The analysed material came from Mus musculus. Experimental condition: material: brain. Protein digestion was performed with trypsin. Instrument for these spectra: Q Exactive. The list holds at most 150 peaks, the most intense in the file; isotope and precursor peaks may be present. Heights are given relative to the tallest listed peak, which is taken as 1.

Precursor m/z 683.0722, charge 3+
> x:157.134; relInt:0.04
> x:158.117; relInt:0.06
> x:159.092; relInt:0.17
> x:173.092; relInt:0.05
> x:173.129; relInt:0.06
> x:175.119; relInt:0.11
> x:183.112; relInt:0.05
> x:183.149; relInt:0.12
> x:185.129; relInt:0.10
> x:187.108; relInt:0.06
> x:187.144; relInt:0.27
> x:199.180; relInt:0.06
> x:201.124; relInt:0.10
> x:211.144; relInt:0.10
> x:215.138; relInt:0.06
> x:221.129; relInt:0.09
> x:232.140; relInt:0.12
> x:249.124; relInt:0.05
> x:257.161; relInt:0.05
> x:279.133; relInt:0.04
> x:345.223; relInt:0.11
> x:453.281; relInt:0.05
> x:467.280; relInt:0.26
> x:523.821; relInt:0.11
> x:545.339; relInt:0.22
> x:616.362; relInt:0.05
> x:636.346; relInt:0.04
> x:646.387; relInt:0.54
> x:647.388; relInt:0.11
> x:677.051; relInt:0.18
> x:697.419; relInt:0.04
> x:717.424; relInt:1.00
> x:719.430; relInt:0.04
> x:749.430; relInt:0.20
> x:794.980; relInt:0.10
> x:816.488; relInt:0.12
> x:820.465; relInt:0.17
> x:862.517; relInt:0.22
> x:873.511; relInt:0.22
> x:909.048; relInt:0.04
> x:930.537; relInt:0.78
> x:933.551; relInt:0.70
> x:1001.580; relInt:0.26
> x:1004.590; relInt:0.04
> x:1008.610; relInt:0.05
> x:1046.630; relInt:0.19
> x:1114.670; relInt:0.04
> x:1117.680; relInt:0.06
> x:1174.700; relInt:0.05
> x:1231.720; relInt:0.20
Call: LLSNHLALALAGGVATSILGR (confidence 0.95)
Elemental formula: C91H159N27O26; Theoretical neutral mass: 2046.1950 Da; Mass error: -0.1 ppm; Matched intensity: 77%; Bond coverage: 13 of 20; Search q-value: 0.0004; Protein: HECT-type E3 ubiquitin transferase (Herc1, E9PZP8); Location: 797-817; Taxon: Mus musculus; Neutral mass: 2046.195 Da; Order not shown by the fragments: L1-A7, S17-I18
Interpreted peaks:
internal LA-CO 157.134
internal AT 173.092
internal LS-CO 173.129
y1 175.119
internal LS-H2O 183.112
internal LA 185.129
a2 199.180
internal LS 201.124
y2 232.140
y3 345.223
b9 2+ 467.280
b10 2+ 523.821
y5 545.339
b13 2+ 616.362
y6 646.387
y6 isotope 647.388
y7 717.424
b7 749.430
y8 816.488
b8 862.517
y9 873.511
y10 930.537
b9 933.551
y11 1001.580
b10 1046.630
y12 1114.670
b11 1117.680
b12 1174.700
b13 1231.720